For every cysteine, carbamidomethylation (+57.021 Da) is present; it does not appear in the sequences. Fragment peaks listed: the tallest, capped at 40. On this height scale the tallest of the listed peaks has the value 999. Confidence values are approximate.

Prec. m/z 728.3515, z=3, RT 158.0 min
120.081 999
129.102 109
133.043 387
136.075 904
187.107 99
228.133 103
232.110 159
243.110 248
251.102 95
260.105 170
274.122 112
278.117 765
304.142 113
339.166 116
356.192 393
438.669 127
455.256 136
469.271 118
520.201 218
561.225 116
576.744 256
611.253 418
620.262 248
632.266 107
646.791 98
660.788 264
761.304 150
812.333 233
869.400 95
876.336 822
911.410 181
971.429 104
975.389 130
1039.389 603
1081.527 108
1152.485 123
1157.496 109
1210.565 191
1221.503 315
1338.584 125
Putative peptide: RM[Oxidation]PCAEDYLSVVLNQLCV
Match confidence: confident, 98%
Elemental formula: C92H151N25O30S3 | Bond coverage: 10 of 17 | Protein: Albumin (ALB, P02768) | Protein's organism: Homo sapiens | Cleavage: one end was not made by the enzyme | Residues the ladder does not order: R1-M2, P3-C4, V12-L16, C17-V18
Fragment annotation: C(cam) immonium = 133.043, Y immonium = 136.075, int(SV) = 187.107, int(LN) = 228.133, int(NQ) = 243.110, y2-H2O = 260.105, int(LC) = 274.122, y2 = 278.117, b2 = 304.142, int(LNQ) = 356.192, b7^2 = 438.669, b8^2 = 520.201, b4 = 561.225, b9^2 = 576.744, b10-H2O^2 = 611.253, b10^2 = 620.262, b5 = 632.266, b11-H2O^2 = 660.788, b6 = 761.304, b7-CH4SO = 812.333, b7 = 876.336, b8 = 1039.389, b9 = 1152.485, b10-H2O = 1221.503, b11 = 1338.584

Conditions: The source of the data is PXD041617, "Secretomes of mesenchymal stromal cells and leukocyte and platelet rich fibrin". Taxonomy: Homo sapiens. Conditions of this sample: material: L-PRF conditioned medium; extract: conditioned medium, 3 kDa ultrafiltration. Enzymatic digestion was performed using trypsin. The mass spectrometer used was LTQ Orbitrap Elite, with HCD as the fragmentation method.